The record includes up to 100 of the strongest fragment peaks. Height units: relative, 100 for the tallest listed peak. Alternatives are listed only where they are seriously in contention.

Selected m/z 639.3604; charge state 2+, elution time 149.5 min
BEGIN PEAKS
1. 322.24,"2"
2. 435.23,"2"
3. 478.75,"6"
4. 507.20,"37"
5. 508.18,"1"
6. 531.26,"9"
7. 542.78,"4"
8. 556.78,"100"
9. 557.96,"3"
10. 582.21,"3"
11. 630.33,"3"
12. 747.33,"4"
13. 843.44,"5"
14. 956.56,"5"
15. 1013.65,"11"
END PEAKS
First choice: (+229.16)-GLMPSQIGVF
Match confidence: 90%
Molecular formula: C56[13C]4H97N12[15N]O15S | Precursor error: +0.8 ppm | Bond coverage: 4 of 9 | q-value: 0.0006 | Source protein: 40S ribosomal protein S13 (PAPYR_401, A0ABQ8V238) | Organism: Paratrimastix pyriformis | Termini: one end was not made by the enzyme | Stretches of unproven order: G1-M3, P4-Q6, V9-F10
Assigned peaks: b8 = 1013.65; b3 = 531.26; b6 = 843.44; b7 = 956.56; y7 = 747.33; precursor-H2O 2+ = 630.33; y4 = 435.23; y3 = 322.24

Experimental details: The sample under study is from Paratrimastix pyriformis. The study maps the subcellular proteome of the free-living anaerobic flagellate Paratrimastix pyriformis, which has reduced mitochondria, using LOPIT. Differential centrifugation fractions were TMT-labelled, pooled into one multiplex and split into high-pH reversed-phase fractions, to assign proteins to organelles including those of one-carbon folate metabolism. The sample: material: cells; tmt channels: differential centrifugation subcellular fractions (LOPIT). Proteolysis: trypsin. The measurements used Orbitrap Fusion as the mass spectrometer and CID for fragmentation. The fragment scans are low resolution (about ±0.5 m/z).